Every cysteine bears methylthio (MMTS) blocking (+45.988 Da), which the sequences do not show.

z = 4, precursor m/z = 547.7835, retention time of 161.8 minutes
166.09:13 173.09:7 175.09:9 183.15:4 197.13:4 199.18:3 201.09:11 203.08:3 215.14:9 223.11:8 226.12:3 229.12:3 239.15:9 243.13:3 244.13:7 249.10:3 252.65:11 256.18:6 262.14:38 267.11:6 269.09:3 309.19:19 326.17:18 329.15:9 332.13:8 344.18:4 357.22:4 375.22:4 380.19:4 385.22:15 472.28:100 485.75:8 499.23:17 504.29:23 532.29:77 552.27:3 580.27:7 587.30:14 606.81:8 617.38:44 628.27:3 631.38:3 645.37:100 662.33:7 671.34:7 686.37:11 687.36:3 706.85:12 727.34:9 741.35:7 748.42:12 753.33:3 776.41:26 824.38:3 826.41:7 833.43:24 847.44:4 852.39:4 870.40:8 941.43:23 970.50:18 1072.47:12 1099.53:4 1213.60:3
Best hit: VREFLMAEIEHFVDPLDK
Conf.: 99%
Mods: none; Chemical formula: C100H154N24O29S; Monoisotopic mass: 2187.1034 Da; Mass error: +0.7 ppm; Backbone bonds with an ion: 15 of 17; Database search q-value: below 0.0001; Taxon: Saccharomyces cerevisiae; Neutral mass: 2187.105 Da; Residues the ladder does not order: V1-R2, D17-K18
Fragment assignments:
262.14 → y2+
375.22 → y3+
472.28 → y4+
587.30 → y5+
686.37 → y6+
833.43 → y7+
970.50 → y8+
485.75 → y8++
1099.53 → y9+
606.81 → y10++
671.34 → y11++
706.85 → y12++
256.18 → b2+
385.22 → b3+
532.29 → b4+
645.37 → b5+
776.41 → b6+
847.44 → b7+
244.13 → y2-H2O+
662.33 → y11-H2O++
239.15 → b2-NH3+
380.19 → b6-NH3++
357.22 → a3+
504.29 → a4+
617.38 → a5+
748.42 → a6+
173.09 → int. AE-CO
175.09 → int. MA-CO
201.09 → int. AE
203.08 → int. MA
215.14 → int. EI-CO
229.12 → int. LD
243.13 → int. EI
249.10 → int. EH-H2O
267.11 → int. EH
326.17 → int. DPL
332.13 → int. MAE
499.23 → int. HFVD

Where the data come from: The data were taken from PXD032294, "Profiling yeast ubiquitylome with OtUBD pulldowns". The sample is from Saccharomyces cerevisiae. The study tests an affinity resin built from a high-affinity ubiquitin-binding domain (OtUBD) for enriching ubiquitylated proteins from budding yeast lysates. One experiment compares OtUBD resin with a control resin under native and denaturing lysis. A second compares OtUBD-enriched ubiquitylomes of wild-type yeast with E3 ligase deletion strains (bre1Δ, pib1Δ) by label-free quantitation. Sample conditions: material: whole cell lysate, affinity pulldown eluate; medium: YPD; time: mid-exponential phase. The proteins underwent trypsin digestion. Instrument of acquisition: Q Exactive.